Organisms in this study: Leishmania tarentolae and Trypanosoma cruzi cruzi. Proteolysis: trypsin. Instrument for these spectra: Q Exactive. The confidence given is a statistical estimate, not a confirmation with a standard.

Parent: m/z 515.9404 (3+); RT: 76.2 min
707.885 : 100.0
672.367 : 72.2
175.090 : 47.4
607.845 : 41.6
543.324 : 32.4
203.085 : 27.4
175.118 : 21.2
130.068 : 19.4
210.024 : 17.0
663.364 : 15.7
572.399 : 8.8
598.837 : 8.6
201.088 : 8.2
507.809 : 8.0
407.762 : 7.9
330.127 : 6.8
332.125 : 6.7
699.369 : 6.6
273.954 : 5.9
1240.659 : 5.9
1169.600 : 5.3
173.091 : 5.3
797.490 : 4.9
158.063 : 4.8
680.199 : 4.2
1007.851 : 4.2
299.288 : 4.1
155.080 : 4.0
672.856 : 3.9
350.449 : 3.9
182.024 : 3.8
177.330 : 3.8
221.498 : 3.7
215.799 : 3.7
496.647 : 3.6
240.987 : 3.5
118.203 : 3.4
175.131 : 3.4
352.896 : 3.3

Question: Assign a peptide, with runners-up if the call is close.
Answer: MAEEAAELEKLRR
Match confidence: 99%

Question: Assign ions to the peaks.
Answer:
173.091	int AE-CO
175.090	a2
175.118	y1
201.088	int AE
203.085	b2
330.127	int AEE
332.125	b3
407.762	y6 2+
507.809	y8 2+
543.324	y9 2+
572.399	y4
598.837	y10-H2O 2+
607.845	y10 2+
663.364	y11-H2O 2+
672.367	y11 2+
699.369	y12-NH3 2+
707.885	y12 2+
797.490	y6-NH3

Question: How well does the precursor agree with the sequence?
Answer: The theoretical m/z is 515.9400, which gives an error of +0.8 ppm.

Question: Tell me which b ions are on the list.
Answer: b2 and b3.

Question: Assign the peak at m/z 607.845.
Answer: m/z 607.845 is y10 2+: the last 10 residues (EAAELEKLRR), charge 2+.

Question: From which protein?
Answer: ATP synthase subunit beta (C3747_137g85, A0A2V2WKF5, Trypanosoma cruzi), residues 496 to 508 (not unique: other genes encoding it, 1).